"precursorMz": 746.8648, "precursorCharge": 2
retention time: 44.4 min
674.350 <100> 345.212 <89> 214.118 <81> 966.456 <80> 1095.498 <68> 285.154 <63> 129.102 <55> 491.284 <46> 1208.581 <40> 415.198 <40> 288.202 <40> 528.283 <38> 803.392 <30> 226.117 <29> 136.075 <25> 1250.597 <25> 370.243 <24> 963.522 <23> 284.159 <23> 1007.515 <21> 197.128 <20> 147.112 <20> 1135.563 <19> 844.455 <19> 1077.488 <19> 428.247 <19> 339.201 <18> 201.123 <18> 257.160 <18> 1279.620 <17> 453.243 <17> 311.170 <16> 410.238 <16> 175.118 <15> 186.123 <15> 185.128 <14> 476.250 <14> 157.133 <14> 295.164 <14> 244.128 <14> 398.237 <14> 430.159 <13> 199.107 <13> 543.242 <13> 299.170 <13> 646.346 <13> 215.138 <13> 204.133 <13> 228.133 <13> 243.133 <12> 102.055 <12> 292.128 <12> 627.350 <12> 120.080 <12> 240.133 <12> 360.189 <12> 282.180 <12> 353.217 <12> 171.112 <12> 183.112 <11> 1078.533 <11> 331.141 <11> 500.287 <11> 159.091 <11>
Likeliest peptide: GGVALEYEPTMPTK - 0.90
Mods: none
Calculated mass: 1491.7279 Da
Share of listed intensity explained: 56%
From protein: Dynein intermediate chain 3, ciliary-like (LOC116288714, A0A6P8HFM6)
Specificity: one end was not made by the enzyme
Stretches of unproven order: G1-V3, P9-T10, P12-T13
Identified fragments:
  674.350 y6
  345.212 y3
  214.118 b3
  966.456 y8
  1095.498 y9
  285.154 b4
  129.102 y1-H2O
  1208.581 y10
  803.392 y7
  136.075 Y immonium
  370.243 a5
  147.112 y1
  1077.488 y9-H2O
  257.160 a4
  1279.620 y11
  186.123 a3
  185.128 int(AL)
  476.250 y4
  157.133 int(AL-CO)
  398.237 b5
  199.107 int(PT)
  215.138 int(LE-CO)
  228.133 int(GVA)
  243.133 int(LE)
  102.055 E immonium
  171.112 int(VA)

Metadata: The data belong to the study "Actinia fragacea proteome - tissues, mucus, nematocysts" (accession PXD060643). Origin (species): Actinia fragacea. Experimental condition: extract: SDT buffer protein extract, trypsin digest. Protein digestion was performed with trypsin. The fragmentation method was HCD, and the measurements were made on Q Exactive HF.